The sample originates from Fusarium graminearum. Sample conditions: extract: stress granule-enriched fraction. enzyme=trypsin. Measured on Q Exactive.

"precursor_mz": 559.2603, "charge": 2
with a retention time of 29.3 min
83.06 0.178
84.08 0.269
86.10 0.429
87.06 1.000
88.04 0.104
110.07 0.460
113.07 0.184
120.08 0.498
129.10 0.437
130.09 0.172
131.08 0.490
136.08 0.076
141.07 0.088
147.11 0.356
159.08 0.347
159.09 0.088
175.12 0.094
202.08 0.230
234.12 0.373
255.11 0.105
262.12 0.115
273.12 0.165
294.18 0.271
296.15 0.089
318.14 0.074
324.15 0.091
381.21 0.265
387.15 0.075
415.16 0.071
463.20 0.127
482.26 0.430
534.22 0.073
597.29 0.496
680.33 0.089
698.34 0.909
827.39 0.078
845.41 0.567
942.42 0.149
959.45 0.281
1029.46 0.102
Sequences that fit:
- ASNFTDTSFK, probability 0.99
Modifications: none; Calculated monoisotopic mass: 1116.5088 Da; Precursor error: -2.4 ppm; Matched intensity: 80%; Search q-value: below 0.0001; Protein: Pre-rRNA-processing protein (FUG_LOCUS527, A0A2H3G8J1); Residues: 29-38; Residues the ladder does not order: A1-S2
Ion assignments: 84.08 -> K-17 immonium, 87.06 -> N immonium, 88.04 -> D immonium, 120.08 -> F immonium, 129.10 -> y1-18, 130.09 -> y1-17, 131.08 -> a2, 141.07 -> b2-18, 147.11 -> y1, 159.08 -> b2, 202.08 -> int. SN, 234.12 -> int. NF-28, 255.11 -> b3-18, 262.12 -> int. NF, 273.12 -> b3, 294.18 -> y2, 381.21 -> y3, 482.26 -> y4, 597.29 -> y5, 680.33 -> y6-18, 698.34 -> y6, 827.39 -> y7-18, 845.41 -> y7, 942.42 -> y8-17, 959.45 -> y8, 1029.46 -> y9-17